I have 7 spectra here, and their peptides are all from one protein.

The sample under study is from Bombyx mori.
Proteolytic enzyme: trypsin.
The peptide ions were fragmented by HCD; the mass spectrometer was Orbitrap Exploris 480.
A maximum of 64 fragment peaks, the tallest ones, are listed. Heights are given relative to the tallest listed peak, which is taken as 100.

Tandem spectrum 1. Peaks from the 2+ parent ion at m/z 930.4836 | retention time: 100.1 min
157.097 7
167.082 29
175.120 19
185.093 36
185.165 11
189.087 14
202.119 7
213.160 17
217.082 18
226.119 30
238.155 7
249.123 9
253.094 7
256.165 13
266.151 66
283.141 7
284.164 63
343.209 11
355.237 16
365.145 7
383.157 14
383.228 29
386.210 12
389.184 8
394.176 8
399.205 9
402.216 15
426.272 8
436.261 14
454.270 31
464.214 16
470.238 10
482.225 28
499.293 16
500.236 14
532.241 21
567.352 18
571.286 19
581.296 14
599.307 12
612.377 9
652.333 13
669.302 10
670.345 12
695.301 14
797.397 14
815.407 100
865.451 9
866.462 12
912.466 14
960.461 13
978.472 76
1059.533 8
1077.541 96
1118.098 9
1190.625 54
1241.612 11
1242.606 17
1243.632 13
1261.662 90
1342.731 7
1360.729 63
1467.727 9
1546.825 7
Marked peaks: 470.24 = y4, 571.29 = y5 +T, 815.41 = y7 +PF, 978.47 = y8 +Y, 1077.54 = y9 +V, 1190.63 = y10 +I, 1261.66 = y11 +A, 1360.73 = y12 +V, 1546.83 = y14 +SV, 217.08 = b2 +SE, 500.24 = b5 +PSV, 599.31 = b6 +V, 670.35 = b7 +A, 797.40 = y7-H2O, 960.46 = y8-H2O, 1059.53 = y9-H2O, 1342.73 = y12-H2O, 383.16 = b4-H2O, 482.23 = b5-H2O, 581.30 = b6-H2O, 652.33 = b7-H2O, 189.09 = a2, 157.10 = internal PS-CO, 167.08 = internal PS-H2O, 185.09 = internal PS, 185.17 = internal IV-CO, 213.16 = internal IV, 249.12 = internal FT, 253.09 = internal DH, 266.15 = internal PSV-H2O, 284.16 = internal PSV, 383.23 = internal PSVV, 454.27 = internal PSVVA, 532.24 = internal PFTAD, 567.35 = internal PSVVAI, 669.30 = internal PFTADH
Interpretation: SEPSVVAIVYPFTADHK, 99%

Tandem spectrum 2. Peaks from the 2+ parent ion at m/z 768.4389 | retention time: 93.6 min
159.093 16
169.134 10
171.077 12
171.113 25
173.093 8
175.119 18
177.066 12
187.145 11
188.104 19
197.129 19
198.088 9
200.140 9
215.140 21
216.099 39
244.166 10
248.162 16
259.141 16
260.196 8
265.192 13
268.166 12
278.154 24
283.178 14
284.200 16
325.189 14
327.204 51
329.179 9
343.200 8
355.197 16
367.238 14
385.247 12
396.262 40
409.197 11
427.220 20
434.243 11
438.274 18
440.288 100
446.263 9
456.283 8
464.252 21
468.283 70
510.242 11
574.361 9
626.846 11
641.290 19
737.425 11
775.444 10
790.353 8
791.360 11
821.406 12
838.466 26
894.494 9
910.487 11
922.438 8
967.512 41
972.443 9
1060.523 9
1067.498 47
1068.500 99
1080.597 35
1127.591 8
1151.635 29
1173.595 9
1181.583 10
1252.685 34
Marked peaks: 260.20 = y2 +LK, 446.26 = y4 +DA, 574.36 = y5 +K, 737.43 = y6 +Y, 838.47 = y7 +T, 967.51 = y8 +E, 1080.60 = y9 +I, 1151.64 = y10 +A, 1252.69 = y11 +T, 626.85 = y11^2, 171.11 = b2 +GI, 284.20 = b3 +I, 385.25 = b4 +T, 456.28 = b5 +A, 367.24 = b4-H2O, 438.27 = b5-H2O
Interpretation: GIITAIETYKDALK, 99%

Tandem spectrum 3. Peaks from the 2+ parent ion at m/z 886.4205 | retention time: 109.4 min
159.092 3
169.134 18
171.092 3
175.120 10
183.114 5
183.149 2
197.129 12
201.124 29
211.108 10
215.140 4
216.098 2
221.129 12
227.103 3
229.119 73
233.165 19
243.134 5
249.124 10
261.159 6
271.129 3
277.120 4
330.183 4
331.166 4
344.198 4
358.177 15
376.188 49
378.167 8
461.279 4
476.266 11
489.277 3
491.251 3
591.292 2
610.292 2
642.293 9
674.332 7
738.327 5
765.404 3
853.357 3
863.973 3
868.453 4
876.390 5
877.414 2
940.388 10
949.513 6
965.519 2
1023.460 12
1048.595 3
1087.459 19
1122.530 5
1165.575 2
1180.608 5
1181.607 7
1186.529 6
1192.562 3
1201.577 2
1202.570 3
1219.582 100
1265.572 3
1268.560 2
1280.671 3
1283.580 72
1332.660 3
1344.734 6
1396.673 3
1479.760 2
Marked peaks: 175.12 = y1 +R, 476.27 = y4 +VAM, 591.29 = y5 +D, 738.33 = y6 +M(+15.99), 853.36 = y7 +D, 940.39 = y8 +S, 1087.46 = y9 +F, 1186.53 = y10 +V, 1283.58 = y11 +P, 642.29 = y11^2, 1396.67 = y12 +I, 229.12 = b2 +EV, 376.19 = b3 +F, 489.28 = b4 +I, 674.33 = y6-CH4SO, 876.39 = y8-CH4SO, 1023.46 = y9-CH4SO, 1122.53 = y10-CH4SO, 1219.58 = y11-CH4SO, 1265.57 = y11-H2O, 610.29 = y11-CH4SO^2, 1332.66 = y12-CH4SO, 211.11 = b2-H2O, 358.18 = b3-H2O, 201.12 = a2, 461.28 = a4, 877.41 = p-H2O^2, 169.13 = internal PV-CO, 197.13 = internal PV, 233.17 = internal FI-CO, 261.16 = internal FI, 344.20 = internal PVF
Interpretation: EVFIPVFSDM(+15.99)DVAMR, 99%

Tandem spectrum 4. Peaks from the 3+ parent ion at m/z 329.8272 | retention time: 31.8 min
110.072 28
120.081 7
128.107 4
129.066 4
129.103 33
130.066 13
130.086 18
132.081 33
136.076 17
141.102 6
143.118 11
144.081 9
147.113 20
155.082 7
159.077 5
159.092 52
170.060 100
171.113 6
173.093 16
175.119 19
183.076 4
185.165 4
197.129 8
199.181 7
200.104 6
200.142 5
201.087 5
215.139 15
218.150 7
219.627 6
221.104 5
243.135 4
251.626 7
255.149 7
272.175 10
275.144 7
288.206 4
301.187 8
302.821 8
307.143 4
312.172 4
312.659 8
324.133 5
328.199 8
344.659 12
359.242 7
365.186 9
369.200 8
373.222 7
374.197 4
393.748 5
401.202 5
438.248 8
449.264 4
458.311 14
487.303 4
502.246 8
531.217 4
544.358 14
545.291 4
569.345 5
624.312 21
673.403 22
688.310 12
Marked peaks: 147.11 = y1 +K, 218.15 = y2 +A, 365.19 = y3 +M(+15.99), 502.25 = y4 +H, 251.63 = y4^2, 688.31 = y6 +GE, 344.66 = y6^2, 401.20 = y7^2 +L, 129.10 = y1-H2O, 130.09 = y1-NH3, 301.19 = y3-CH4SO, 438.25 = y4-CH4SO, 219.63 = y4-CH4SO^2, 307.14 = y5-H2O^2, 624.31 = y6-CH4SO, 312.66 = y6-CH4SO^2, 369.20 = y7-CH4SO^2, 272.18 = a2, 324.13 = internal GEH, 110.07 = immonium H, 159.09 = immonium W
Interpretation: WLGEHM(+15.99)AK, 90%

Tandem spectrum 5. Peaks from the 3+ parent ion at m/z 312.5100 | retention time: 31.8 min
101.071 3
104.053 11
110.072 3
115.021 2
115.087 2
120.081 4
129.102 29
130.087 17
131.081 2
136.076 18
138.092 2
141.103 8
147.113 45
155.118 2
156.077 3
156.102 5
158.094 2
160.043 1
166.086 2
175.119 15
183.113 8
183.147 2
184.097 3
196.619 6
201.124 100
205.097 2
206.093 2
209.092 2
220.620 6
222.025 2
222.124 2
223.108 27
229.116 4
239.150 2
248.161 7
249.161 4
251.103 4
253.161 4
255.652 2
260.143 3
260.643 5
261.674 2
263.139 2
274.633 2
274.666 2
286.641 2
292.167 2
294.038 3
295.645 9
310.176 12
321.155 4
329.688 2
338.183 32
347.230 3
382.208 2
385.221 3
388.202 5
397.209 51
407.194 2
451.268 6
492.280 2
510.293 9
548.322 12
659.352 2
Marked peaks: 175.12 = y1 +R, 338.18 = y2 +Y, 451.27 = y3 +L, 548.32 = y4 +P, 274.67 = y4^2, 260.14 = b2 +MK, 388.20 = b3 +Q, 158.09 = y1-NH3, 321.16 = y2-NH3, 659.35 = y5-NH3, 101.07 = immonium Q, 104.05 = immonium M, 136.08 = immonium Y
Interpretation: MKQPLYR, 98%

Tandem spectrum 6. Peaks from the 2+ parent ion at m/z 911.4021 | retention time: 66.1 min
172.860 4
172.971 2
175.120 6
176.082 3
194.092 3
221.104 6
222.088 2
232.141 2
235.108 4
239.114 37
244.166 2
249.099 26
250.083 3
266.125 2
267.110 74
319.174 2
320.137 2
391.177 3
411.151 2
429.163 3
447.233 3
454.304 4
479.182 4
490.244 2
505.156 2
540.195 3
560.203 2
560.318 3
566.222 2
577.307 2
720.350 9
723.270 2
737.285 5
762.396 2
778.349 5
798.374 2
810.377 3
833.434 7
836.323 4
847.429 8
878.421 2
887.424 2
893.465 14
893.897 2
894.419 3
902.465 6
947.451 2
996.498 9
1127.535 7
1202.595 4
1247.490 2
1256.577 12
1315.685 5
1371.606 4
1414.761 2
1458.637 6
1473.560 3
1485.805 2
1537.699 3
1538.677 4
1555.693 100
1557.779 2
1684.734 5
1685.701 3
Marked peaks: 175.12 = y1 +R, 232.14 = y2 +G, 319.17 = y3 +S, 447.23 = y4 +Q, 560.32 = y5 +I, 720.35 = y6 +C(+57.02), 833.43 = y7 +L, 996.50 = y8 +Y, 1127.54 = y9 +M, 1256.58 = y10 +E, 1371.61 = y11 +D, 1458.64 = y12 +S, 1555.69 = y13 +P, 778.35 = y13^2, 1684.73 = y14 +E, 267.11 = b2 +HE, 566.22 = b5 +PSD, 1538.68 = y13-NH3, 249.10 = b2-H2O, 239.11 = a2, 429.16 = internal EPSD, 560.20 = internal PSDEM, 723.27 = internal PSDEMY
Interpretation: HEPSDEMYLC(+57.02)IQSGR, 99%

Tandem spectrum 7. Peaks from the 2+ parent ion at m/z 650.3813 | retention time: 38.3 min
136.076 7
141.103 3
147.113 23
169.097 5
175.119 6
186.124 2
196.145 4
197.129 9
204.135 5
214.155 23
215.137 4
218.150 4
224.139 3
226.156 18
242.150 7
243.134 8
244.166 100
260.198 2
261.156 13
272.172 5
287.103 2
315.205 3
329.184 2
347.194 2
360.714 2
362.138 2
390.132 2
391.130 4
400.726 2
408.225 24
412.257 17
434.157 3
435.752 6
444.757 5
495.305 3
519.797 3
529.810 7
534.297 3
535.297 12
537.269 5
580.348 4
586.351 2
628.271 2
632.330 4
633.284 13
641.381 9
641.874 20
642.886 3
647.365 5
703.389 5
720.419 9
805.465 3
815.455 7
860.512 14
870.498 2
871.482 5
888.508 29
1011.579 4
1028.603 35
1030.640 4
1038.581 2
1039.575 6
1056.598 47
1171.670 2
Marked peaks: 147.11 = y1 +K, 244.17 = y2 +P, 315.21 = y3 +A, 412.26 = y4 +P, 580.35 = y6 +PA, 805.47 = y8 +PQ, 529.81 = y10^2 +PR, 586.35 = y11^2 +L, 242.15 = b2 +QL, 495.31 = b4 +PR, 720.42 = b6 +PQ, 360.71 = b6^2, 888.51 = b8 +PA, 444.76 = b8^2, 1056.60 = b10 +PA, 226.16 = y2-H2O, 224.14 = b2-H2O, 703.39 = b6-NH3, 400.73 = b7-NH3^2, 870.50 = b8-H2O, 871.48 = b8-NH3, 435.75 = b8-H2O^2, 1038.58 = b10-H2O, 1039.58 = b10-NH3, 519.80 = b10-H2O^2, 214.16 = a2, 860.51 = a8, 1028.60 = a10, 641.38 = p-H2O^2, 641.87 = p-NH3^2, 141.10 = internal PA-CO, 169.10 = internal PA, 647.37 = internal PRPQPA
Interpretation: QLPRPQPAPAPK, 99%

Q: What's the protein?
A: ATP-citrate synthase (A0A8R2R5N8).

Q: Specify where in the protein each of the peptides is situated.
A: WLGEHMAK (83-90), HEPSDEMYLCIQSGR (112-126), GIITAIETYKDALK (356-369), QLPRPQPAPAPK (436-447), SEPSVVAIVYPFTADHK (511-527), EVFIPVFSDMDVAMR (536-550), MKQPLYR (1068-1074).

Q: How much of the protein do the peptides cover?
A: The covered part amounts to 88 of 1087 residues (8%).